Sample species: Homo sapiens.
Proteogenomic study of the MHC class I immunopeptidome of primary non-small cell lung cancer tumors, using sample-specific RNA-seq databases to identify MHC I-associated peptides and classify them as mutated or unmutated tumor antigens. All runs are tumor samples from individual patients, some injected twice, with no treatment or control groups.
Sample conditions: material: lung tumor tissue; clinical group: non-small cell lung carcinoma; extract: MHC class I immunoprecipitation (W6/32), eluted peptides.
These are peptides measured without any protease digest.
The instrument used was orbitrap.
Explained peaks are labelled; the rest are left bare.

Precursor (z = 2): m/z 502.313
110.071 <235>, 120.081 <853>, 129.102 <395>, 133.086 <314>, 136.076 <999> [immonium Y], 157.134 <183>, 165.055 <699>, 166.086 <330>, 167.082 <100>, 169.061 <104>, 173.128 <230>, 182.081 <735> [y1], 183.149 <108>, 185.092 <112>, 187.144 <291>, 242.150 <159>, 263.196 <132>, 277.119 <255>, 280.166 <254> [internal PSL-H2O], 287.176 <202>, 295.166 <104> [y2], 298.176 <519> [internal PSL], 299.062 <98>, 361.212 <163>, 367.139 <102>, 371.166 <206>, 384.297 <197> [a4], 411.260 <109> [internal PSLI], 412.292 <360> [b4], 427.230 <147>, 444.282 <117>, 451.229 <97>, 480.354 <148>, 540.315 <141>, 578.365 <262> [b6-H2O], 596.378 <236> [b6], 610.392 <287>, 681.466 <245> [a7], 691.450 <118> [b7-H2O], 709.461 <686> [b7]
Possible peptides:
1) KLAVPSLIY - fairly confident
Mods: none; Elemental formula: C49H82N10O12; Explained intensity: 44%; Bonds covered: 4 of 8; Order not fixed by the main ion series: K1-V4, P5-S6